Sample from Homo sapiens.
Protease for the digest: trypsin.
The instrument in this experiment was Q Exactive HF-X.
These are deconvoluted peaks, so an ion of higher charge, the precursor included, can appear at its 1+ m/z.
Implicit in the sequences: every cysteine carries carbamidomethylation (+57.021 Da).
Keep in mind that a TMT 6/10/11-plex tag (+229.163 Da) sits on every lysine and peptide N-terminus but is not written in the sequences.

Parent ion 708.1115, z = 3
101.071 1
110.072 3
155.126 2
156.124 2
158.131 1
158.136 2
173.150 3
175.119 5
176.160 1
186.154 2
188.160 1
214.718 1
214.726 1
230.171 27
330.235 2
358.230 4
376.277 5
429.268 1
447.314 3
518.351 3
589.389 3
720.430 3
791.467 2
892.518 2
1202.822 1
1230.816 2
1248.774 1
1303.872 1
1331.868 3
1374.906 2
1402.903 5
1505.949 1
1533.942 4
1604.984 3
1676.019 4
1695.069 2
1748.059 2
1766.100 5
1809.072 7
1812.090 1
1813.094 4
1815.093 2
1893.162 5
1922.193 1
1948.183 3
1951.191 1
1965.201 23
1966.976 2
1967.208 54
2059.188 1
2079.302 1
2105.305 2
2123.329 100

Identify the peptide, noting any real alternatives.
QASKKTAMAAAK
Chance of being right: 99%
Runners-up: none found

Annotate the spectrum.
Q immonium = 101.071, intact tag = 230.171, a1 = 330.235, b1 = 358.230, y1 = 376.277, b2 = 429.268, y2 = 447.314, y3 = 518.351, y4 = 589.389, y5 = 720.430, y6 = 791.467, y7 = 892.518, a5 = 1202.822, b5 = 1230.816, a6 = 1303.872, b6 = 1331.868, a7 = 1374.906, b7 = 1402.903, a8 = 1505.949, b8 = 1533.942, b9 = 1604.984, b10 = 1676.019

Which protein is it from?
Large ribosomal subunit protein eL24 (RPL24, P83731), residues 120 to 131.

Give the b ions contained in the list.
b1, b2, b5, b6, b7, b8, b9 and b10.